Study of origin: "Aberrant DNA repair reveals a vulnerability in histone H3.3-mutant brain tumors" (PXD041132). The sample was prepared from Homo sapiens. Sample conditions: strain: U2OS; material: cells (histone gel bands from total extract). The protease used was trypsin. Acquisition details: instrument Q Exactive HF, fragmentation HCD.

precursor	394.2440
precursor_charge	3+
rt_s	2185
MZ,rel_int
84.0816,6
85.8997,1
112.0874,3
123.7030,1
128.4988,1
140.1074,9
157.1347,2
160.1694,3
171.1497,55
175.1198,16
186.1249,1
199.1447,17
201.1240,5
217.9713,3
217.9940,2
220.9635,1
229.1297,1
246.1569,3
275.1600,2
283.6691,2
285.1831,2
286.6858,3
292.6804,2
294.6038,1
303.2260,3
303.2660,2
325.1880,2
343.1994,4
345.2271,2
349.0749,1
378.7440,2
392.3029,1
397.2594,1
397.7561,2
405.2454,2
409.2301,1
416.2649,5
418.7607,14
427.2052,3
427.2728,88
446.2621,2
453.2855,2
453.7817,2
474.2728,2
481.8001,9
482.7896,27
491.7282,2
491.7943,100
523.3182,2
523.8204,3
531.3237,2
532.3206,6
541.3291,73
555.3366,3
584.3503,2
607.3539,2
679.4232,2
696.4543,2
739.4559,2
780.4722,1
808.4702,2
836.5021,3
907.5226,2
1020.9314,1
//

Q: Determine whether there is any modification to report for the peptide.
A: Yes. To be listed: propionylation on K5.

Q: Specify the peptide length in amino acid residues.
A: Peptide length = 10 residues.

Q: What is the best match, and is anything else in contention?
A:
1. VVEPK[Propionyl]RAVAR	probable

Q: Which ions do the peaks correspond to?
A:
immonium R-17: 112.0874
a2: 171.1497
y1: 175.1198
b2: 199.1447
y2-17: 229.1297
y2: 246.1569
y7^3: 285.1831
y5^2: 286.6858
y3: 345.2271
y6^2: 378.7440
y4: 416.2649
y7^2: 427.2728
y8-18^2: 482.7896
y8^2: 491.7943
y9-18^2: 532.3206
y9^2: 541.3291
y5-17: 555.3366
PK[Propionyl]RAVA internal: 679.4232
y6-17: 739.4559
b7: 836.5021